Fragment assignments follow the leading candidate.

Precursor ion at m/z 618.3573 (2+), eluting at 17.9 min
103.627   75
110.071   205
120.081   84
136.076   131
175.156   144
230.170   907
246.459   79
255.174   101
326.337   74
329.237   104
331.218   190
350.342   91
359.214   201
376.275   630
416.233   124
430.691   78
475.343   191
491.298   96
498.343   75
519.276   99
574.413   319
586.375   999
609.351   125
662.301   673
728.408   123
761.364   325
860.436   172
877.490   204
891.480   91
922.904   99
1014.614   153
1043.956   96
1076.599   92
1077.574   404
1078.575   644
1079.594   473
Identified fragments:
y1	376.28
y2	475.34
y3	574.41
y6	877.49
b1	359.21
b2	416.23
b4	662.30
b5	761.36
b6	860.44
a1	331.22
a3	519.28
parent-H2O^2	609.35
tag ion	230.17
Ranking: {"[+229.1629]-EGMDVVK[+229.1629]": "99%"}
Mods: a TMT 6/10/11-plex tag on the N-terminus and a TMT 6/10/11-plex tag on K7
Formula: C48[13C]8H96N10[15N]2O16S
Monoisotopic mass: 1234.6997 Da
Intensity explained: 48%
Cleavages seen: 5 of 6
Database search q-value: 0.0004
Precursor neutral mass: 1234.700 Da
Residues the ladder does not order: M3-D4

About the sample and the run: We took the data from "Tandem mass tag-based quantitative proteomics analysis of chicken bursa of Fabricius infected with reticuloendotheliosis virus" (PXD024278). Species of origin: Gallus gallus. Recorded for this sample: strain: specific-pathogen-free chicken; material: bursa of Fabricius; fraction: 5. Digest: trypsin. Instrument: Q Exactive Plus, HCD.